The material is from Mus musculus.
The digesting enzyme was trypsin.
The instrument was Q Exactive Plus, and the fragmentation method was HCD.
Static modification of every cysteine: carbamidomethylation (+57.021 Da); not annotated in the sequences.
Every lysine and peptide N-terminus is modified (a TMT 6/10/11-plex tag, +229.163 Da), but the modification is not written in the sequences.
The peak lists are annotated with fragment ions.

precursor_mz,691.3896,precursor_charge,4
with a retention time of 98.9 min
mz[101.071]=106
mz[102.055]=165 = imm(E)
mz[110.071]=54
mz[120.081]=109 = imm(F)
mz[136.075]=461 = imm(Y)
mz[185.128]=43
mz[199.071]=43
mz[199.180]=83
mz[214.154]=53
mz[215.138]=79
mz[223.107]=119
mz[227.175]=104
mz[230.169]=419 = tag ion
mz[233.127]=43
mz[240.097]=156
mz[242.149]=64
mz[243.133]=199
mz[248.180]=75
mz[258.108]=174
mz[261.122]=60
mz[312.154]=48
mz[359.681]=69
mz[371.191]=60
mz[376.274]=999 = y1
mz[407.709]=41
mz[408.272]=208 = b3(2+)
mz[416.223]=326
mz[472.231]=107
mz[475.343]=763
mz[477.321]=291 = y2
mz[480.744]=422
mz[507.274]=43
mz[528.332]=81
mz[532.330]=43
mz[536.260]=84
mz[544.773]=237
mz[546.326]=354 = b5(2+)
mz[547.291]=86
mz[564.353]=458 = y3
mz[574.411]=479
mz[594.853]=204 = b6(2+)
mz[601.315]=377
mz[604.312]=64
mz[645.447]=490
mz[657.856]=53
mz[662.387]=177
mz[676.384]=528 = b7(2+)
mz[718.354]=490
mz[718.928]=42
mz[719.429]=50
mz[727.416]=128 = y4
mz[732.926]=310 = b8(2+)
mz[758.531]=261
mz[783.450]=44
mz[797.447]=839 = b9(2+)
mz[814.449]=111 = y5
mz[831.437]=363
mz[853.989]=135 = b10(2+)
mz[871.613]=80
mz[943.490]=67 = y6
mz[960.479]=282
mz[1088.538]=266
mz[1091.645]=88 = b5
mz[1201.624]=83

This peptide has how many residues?
17 residues.

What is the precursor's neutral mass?
2761.529 Da [(m/z − 1.00728) × 4].

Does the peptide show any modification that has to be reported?
No, nothing to report.

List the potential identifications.
LKDFEPYLEILESYSTK (99%)

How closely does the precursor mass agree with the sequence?
m/z (calc) = 691.3922; error = -3.8 ppm.